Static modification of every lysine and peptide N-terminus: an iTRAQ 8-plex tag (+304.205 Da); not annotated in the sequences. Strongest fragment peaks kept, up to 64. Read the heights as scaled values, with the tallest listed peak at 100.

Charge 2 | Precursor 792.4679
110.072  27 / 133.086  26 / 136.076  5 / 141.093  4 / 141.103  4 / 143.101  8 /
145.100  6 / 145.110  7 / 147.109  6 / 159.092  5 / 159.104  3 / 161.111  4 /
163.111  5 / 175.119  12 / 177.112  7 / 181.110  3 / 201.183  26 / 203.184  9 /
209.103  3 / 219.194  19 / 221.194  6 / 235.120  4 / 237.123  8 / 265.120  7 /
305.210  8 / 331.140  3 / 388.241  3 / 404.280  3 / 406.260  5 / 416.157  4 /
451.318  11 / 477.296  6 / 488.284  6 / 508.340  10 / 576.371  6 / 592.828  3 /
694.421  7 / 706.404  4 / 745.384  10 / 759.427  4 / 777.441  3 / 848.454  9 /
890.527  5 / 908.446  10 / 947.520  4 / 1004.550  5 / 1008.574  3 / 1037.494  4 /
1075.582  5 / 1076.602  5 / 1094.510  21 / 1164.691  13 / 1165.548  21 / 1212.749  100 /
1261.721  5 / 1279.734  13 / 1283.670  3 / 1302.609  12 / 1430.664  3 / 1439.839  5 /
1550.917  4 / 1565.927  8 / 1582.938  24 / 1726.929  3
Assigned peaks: -
Call: no peptide assigned
Precursor neutral mass: 1582.921 Da

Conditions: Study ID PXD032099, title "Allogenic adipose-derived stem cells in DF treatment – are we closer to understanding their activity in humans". The sample under study is from Homo sapiens. Sample conditions: material: wound scraping; clinical group: neuropathic diabetic foot ulcer. The digest was prepared with trypsin. These spectra were measured on Q Exactive. Where isotope peaks gave a fragment's charge, it was converted to its singly charged m/z.